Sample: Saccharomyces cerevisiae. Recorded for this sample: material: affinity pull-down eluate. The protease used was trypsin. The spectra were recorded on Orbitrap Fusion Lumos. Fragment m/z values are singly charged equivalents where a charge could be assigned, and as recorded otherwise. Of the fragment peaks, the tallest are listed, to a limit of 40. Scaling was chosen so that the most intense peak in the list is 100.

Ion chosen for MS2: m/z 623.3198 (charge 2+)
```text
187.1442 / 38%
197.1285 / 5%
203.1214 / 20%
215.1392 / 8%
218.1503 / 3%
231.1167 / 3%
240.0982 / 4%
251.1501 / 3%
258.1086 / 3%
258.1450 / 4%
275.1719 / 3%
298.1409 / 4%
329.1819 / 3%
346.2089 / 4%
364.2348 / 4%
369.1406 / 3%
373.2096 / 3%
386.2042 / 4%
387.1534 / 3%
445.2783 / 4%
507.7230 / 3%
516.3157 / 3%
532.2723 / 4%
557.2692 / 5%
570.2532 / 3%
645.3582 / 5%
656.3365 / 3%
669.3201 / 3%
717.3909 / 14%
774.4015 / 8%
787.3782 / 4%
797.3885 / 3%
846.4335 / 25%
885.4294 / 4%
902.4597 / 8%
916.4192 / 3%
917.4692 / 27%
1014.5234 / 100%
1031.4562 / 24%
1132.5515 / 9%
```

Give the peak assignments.
187.1442: a2, 197.1285: b2-18, 215.1392: b2, 258.1450: y2-17, 275.1719: y2, 369.1406: EQE-18 internal, 386.2042: y3-18, 387.1534: EQE internal, 532.2723: y4, 645.3582: y5, 774.4015: y6, 885.4294: y7-17, 902.4597: y7, 1132.5515: y9

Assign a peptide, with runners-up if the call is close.
ITEQELQEQK (firm)